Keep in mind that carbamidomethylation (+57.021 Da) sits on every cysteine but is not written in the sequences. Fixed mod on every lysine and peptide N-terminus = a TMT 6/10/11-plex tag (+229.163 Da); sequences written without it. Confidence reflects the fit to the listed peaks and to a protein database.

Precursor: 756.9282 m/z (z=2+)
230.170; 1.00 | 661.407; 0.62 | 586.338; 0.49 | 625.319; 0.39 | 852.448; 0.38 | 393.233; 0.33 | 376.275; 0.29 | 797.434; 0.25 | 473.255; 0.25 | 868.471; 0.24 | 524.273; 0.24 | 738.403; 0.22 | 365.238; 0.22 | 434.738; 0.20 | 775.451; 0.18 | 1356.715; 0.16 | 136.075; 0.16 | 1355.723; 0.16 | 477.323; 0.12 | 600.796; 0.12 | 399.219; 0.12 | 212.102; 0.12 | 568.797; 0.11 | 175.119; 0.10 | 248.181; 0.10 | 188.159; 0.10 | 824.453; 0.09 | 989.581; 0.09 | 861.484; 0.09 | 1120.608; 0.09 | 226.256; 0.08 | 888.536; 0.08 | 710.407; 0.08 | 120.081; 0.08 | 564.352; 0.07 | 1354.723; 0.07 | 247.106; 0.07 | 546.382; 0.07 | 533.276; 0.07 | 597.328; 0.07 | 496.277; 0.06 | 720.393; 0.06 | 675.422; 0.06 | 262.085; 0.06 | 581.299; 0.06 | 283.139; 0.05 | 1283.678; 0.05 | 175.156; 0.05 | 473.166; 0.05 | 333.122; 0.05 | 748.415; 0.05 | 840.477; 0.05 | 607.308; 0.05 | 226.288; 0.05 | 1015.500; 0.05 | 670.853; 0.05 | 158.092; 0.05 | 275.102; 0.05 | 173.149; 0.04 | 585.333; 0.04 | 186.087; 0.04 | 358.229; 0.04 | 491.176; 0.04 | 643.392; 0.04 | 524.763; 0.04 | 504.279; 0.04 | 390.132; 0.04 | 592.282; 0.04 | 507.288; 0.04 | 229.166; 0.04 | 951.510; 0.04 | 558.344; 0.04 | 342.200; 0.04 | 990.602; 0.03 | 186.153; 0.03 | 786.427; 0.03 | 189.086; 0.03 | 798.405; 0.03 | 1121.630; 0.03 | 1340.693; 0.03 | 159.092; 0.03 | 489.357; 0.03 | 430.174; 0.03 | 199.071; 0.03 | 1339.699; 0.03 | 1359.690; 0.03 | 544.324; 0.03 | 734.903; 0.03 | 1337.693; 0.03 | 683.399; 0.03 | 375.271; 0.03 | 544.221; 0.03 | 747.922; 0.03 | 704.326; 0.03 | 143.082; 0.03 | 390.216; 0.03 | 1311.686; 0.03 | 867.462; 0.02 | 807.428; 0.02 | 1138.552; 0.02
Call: YMTLNPSTK (secure)
Chemical formula: C62[13C]8H115N13[15N]2O19S
Calculated monoisotopic mass: 1511.8423 Da
Precursor mass error: -0.3 ppm
Matched intensity: 49%
Observed mass: 1511.842 Da
Order not fixed by the main ion series: none
Peak annotations:
376.275	y1
477.323	y2
564.352	y3
661.407	y4
775.451	y5
888.536	y6
989.581	y7
393.233	b1
524.273	b2
625.319	b3
738.403	b4
852.448	b5
643.392	y4-H2O
607.308	b3-H2O
720.393	b4-H2O
365.238	a1
496.277	a2
597.328	a3
710.407	a4
824.453	a5
747.922	precursor-H2O^2
748.415	precursor-NH3^2
136.075	Imm-Y
230.170	cleaved tag

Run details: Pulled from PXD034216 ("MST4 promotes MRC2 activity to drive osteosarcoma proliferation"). Sample origin: Homo sapiens. Experimental condition: strain: SaOS-2; material: osteosarcoma cells; tmt mix: MST4 overexpression and empty vector control, three replicates each. The proteins were cleaved with trypsin. Instrument used: Orbitrap Fusion. Fragmentation used: HCD.